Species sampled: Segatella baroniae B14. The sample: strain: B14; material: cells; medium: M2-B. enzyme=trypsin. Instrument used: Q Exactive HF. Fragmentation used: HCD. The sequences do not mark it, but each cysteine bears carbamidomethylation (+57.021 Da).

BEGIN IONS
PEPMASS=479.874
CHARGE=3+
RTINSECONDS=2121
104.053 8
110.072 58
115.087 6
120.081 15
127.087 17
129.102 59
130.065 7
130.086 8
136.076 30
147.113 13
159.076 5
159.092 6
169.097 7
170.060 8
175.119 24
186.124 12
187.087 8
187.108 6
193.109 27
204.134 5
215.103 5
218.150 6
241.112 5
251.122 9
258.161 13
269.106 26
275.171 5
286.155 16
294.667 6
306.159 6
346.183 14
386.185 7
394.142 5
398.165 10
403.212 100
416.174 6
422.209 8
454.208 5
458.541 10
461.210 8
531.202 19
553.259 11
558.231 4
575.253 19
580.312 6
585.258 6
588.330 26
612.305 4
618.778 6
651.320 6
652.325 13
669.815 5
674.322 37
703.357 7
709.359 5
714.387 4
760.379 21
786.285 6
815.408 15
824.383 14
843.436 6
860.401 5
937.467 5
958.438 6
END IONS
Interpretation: HMFDM(+15.99)GDGKPMR
Probability: 99%
Chemical formula: C59H92N18O18S3
Theoretical neutral mass: 1436.5999 Da
Explained intensity: 50%
Cleavages seen: 9 of 11
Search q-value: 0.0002
Protein's organism: Segatella baroniae
Order not fixed by the main ion series: H1-M2, G8-K9
What each peak is:
175.119 → y1
306.159 → y2
403.212 → y3
588.330 → y5
294.667 → y5^2
703.357 → y6
760.379 → y7
454.208 → y8^2
585.258 → y10^2
269.106 → b2
416.174 → b3
531.202 → b4
386.185 → y3-NH3
286.155 → y5-NH3^2
422.209 → y8-CH4SO^2
958.438 → y9-CH4SO
553.259 → y10-CH4SO^2
398.165 → b3-H2O
786.285 → b7-CH4SO
241.112 → a2
458.541 → parent-CH4SO^3
186.124 → internal GK
394.142 → internal MFD
104.053 → immonium M
110.072 → immonium H
120.081 → immonium F
Likely co-fragmented peptide: VDANTLDEASM(+15.99)KK (3+, m/z 479.90): y1 147.113, b2 215.103, y5 580.312, y6 709.359, y7 824.383, y8 937.467